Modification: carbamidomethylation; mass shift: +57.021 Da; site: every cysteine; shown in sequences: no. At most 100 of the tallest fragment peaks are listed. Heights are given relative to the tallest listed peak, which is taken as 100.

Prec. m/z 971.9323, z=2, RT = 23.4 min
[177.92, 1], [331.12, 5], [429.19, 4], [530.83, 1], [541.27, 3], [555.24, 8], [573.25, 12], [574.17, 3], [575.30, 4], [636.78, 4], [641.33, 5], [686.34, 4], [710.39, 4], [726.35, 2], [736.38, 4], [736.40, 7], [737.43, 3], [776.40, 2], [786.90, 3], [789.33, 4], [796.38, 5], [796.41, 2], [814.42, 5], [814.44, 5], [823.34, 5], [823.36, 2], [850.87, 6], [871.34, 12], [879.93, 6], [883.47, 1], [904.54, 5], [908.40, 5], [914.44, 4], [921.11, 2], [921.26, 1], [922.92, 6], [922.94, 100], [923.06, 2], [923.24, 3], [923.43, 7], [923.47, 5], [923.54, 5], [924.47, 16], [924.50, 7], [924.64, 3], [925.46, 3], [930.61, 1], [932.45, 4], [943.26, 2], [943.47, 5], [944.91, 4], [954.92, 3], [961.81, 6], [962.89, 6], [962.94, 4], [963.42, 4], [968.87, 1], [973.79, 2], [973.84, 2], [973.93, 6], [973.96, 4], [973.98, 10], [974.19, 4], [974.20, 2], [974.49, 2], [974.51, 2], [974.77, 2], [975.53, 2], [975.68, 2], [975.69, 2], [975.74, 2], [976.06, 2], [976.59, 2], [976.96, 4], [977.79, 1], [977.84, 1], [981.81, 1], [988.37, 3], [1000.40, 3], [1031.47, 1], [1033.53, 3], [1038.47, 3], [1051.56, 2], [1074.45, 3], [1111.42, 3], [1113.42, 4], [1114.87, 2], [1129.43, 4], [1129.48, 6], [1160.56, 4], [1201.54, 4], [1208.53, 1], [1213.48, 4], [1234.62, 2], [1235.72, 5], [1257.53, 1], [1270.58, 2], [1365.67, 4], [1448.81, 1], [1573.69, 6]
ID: IEENSLKEEES(ph)IEGEK
Probability correct: 99%
Mods: phosphorylation on S11 | Chemical formula: C77H128N19O37P | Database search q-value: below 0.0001 | Protein: Chromodomain-helicase-DNA-binding protein 4 (CHD4, Q14839) | Location: 1566-1581 | Species: Homo sapiens | Measured neutral mass: 1941.850 Da | Order not shown by the fragments: I1-E2, E3-S5, E10-S11, I12-K16
Peak assignments: 575.30 [y(5)], 871.34 [y(7)], 1000.40 [y(8)], 1129.43 [y(9)], 1257.53 [y(10)], 850.87 [y(14)^2], 573.25 [b(5)], 686.34 [b(6)], 814.42 [b(7)], 943.47 [b(8)], 1031.47 [y(9)-H3PO4], 1111.42 [y(9)-H2O], 555.24 [b(5)-H2O], 796.41 [b(7)-H2O], 925.46 [b(8)-H2O], 1270.58 [b(11)-H3PO4], 922.94 [precursor-H3PO4^2], 962.94 [precursor-H2O^2], 963.42 [precursor-NH3^2]

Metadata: Taxonomy: Homo sapiens. Sample conditions: strain: HEK293T; material: cell lysate; extract: TiO2 phosphopeptide enrichment. The protease used was trypsin.